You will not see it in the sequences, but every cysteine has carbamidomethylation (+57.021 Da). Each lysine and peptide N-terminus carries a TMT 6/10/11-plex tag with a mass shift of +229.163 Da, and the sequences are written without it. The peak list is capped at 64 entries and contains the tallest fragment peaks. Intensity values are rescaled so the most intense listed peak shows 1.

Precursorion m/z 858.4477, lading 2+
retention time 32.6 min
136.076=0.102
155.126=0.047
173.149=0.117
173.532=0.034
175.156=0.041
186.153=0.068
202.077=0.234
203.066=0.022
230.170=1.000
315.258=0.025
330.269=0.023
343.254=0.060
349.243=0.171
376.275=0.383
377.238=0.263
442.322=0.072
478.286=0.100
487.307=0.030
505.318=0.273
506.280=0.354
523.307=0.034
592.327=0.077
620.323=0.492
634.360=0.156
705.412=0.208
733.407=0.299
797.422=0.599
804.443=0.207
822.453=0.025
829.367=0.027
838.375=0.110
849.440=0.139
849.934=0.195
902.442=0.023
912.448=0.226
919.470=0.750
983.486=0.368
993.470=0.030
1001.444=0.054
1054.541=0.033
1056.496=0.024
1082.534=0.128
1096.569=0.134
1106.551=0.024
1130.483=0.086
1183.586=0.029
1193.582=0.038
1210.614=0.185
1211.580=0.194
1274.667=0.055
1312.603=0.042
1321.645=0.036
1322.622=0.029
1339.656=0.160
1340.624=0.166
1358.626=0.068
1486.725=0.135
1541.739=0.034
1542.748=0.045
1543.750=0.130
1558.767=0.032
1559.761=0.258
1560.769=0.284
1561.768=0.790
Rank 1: FENIADYEEK
Probability correct: 99%
Other possibilities: none in contention
Molecular formula: C72[13C]8H120N14[15N]2O25; Error: -0.6 ppm; Cleavages seen: 9 of 9; Specificity: one end was not made by the enzyme; Stretches of unproven order: none
Annotation:
mz,ion
136.076,immonium Y
230.170,intact tag
349.243,a1
376.275,y1
377.238,b1
478.286,a2
487.307,y2-H2O
505.318,y2
506.280,b2
592.327,a3
620.323,b3
634.360,y3
705.412,a4
733.407,b4
797.422,y4
804.443,b5
849.440,prec-H2O 2+
849.934,prec-NH3 2+
902.442,b6-NH3
912.448,y5
919.470,b6
983.486,y6
1054.541,a7
1082.534,b7
1096.569,y7
1183.586,a8
1210.614,y8
1211.580,b8
1321.645,y9-H2O
1339.656,y9
1340.624,b9

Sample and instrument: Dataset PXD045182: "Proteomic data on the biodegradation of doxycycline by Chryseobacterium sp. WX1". Sample species: Chryseobacterium sp. P567. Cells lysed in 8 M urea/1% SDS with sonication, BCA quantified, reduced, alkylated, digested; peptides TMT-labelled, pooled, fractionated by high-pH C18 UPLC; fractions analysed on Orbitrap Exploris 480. Conditions of this sample: strain: WX1; material: cells; time: 24 h; medium: doxycycline degradation medium. Protease: trypsin. The instrument was Orbitrap Exploris 480, and the fragmentation method was HCD.